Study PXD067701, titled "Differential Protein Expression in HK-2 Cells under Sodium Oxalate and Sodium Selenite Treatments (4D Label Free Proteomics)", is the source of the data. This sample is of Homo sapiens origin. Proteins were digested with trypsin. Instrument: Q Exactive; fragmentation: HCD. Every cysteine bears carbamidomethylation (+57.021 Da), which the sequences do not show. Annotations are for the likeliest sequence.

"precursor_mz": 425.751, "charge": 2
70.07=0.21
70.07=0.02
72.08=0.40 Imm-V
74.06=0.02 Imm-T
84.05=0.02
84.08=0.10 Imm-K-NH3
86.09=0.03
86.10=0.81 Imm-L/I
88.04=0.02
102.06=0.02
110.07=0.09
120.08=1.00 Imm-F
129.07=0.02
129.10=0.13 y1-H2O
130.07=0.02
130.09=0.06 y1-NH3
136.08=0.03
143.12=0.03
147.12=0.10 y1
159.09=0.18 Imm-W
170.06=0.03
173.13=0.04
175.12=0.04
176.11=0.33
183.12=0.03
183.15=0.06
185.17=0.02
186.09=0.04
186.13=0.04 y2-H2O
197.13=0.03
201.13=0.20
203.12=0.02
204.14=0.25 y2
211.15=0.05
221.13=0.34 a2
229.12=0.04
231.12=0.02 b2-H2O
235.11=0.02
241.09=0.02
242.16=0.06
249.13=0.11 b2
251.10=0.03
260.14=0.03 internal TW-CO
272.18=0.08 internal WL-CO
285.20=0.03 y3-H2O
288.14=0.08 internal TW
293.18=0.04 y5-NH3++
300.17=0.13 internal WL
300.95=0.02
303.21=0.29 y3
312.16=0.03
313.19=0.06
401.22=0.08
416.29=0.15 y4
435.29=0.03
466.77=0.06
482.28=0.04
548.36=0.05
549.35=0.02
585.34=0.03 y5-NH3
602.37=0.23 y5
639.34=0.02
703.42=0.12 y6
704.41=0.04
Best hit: FTWLVGK - 99%
Modified residues: none; Chemical formula: C43H63N9O9; Backbone bonds with an ion: 6 of 6; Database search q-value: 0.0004; Measured neutral mass: 849.487 Da; Peptide ends: one end was not made by the enzyme; Order not fixed by the main ion series: none